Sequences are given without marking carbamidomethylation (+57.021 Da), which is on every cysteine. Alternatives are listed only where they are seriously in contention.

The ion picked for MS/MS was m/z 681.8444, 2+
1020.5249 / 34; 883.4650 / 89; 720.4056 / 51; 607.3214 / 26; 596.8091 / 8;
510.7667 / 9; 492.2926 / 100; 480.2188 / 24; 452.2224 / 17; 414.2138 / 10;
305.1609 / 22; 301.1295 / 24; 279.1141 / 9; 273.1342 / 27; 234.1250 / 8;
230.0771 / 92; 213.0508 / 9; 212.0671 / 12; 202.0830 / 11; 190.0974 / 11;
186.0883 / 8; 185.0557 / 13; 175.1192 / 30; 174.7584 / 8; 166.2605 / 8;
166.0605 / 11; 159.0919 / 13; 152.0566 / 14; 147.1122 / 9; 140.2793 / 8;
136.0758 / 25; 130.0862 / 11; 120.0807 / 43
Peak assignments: [(492.2926, "y4"), (230.0771, "b2"), (883.4650, "y7"), (720.4056, "y6"), (120.0807, "immonium F"), (1020.5249, "y8"), (175.1192, "y1"), (273.1342, "internal-HY-CO"), (607.3214, "y5"), (136.0758, "immonium Y"), (301.1295, "internal-HY"), (480.2188, "b4"), (305.1609, "y2-NH3"), (452.2224, "a4"), (212.0671, "b2-H2O"), (202.0830, "a2"), (414.2138, "internal-IHY"), (213.0508, "b2-NH3"), (510.7667, "y8++")]
Rank 1: DNIHYLDGIFR
Estimated probability: 99%
Competing matches: nothing close
Modifications: none
Molecular formula: C62H91N17O18
Calculated monoisotopic mass: 1361.6728 Da
Mass error: +1.1 ppm
Bond coverage: 7 of 10

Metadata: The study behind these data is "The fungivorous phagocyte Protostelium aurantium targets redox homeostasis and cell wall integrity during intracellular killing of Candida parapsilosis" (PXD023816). The study's record names Lodderomyces parapsilosis and Planoprotostelium fungivorum. Conditions of this sample: material: amoeba trophozoite cytoplasmic granules; medium: 2 mM phosphate buffer with Candida parapsilosis as food; extract: 2% acetic acid extract of membrane pellet, 10 kDa concentrated. The digesting enzyme was trypsin. Instrument used: Q Exactive HF.